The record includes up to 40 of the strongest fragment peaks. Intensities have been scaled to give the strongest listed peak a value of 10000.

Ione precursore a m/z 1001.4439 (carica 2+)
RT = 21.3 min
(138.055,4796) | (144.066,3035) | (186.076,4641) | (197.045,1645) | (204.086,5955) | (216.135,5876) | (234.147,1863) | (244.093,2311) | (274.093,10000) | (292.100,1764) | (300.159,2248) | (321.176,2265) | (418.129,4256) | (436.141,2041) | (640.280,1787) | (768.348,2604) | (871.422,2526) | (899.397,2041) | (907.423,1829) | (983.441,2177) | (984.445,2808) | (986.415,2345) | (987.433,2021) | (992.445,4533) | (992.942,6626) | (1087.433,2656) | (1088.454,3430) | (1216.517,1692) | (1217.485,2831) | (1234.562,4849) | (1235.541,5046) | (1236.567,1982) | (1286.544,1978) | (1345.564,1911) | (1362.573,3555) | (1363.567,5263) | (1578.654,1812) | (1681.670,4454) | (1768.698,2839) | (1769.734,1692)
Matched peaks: 899.397 y8; 986.415 y9 +S; 1362.573 y12 +QFT; 768.348 b7; 1216.517 y11-H2O; 1217.485 y11-NH3; 1345.564 y12-NH3; 244.093 b3-H2O; 992.445 prec-H2O++; 992.942 prec-NH3++; 1363.567 y12 13C
Sequence: SSSYSKQFTSSTSYNRGD [toss-up, 60%]; or anything else [toss-up, 40%]
Measured neutral mass: 2000.873 Da

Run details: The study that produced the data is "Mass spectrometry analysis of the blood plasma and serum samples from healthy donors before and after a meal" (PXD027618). The sample material stems from Homo sapiens. Sample details: material: blood serum; clinical group: healthy; extract: endogenous peptides (below 10 kDa ultrafiltrate, C18 desalted). Proteolytic digestion was not part of the sample preparation. Run on Q Exactive HF.